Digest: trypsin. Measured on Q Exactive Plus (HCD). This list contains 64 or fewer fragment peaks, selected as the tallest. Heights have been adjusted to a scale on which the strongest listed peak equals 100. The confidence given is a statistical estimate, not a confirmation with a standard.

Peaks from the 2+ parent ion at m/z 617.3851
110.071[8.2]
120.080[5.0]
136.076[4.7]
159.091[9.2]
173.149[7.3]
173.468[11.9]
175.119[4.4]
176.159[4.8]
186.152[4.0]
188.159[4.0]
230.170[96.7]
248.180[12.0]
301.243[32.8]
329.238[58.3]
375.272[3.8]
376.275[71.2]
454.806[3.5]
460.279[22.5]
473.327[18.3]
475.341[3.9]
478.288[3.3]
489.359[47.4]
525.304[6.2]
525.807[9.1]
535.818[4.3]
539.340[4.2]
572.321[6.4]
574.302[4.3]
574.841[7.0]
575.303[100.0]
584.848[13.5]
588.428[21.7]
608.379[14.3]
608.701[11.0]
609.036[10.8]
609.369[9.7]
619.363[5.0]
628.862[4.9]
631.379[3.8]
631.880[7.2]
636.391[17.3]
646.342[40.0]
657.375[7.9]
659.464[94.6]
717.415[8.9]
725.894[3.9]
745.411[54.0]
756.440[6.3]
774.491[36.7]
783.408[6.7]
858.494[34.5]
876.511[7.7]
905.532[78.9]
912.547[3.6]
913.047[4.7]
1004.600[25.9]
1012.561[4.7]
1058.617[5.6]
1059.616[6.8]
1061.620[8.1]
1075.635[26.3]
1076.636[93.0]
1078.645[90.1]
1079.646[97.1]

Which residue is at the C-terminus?
Lysine (K).

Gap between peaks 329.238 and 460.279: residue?
The gap is 131.041, which matches methionine (M), residue mass 131.040.

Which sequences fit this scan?
* [TMT6plex]-VMDAVLK[TMT6plex] [0.99]

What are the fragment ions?
575.30 = b3; 230.17 = intact tag; 659.46 = y4; 905.53 = y6; 376.28 = y1; 329.24 = b1; 745.41 = b5; 489.36 = y2; 646.34 = b4; 774.49 = y5; 858.49 = b6; 301.24 = a1; 460.28 = b2; 588.43 = y3; 608.38 = prec-H2O^2+; 717.42 = a5

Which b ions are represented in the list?
b1, b2, b3, b4, b5 and b6.

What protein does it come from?
Cullin-1 (CTHT_0039150, G0S3W8, Chaetomium thermophilum), residues 174 to 180.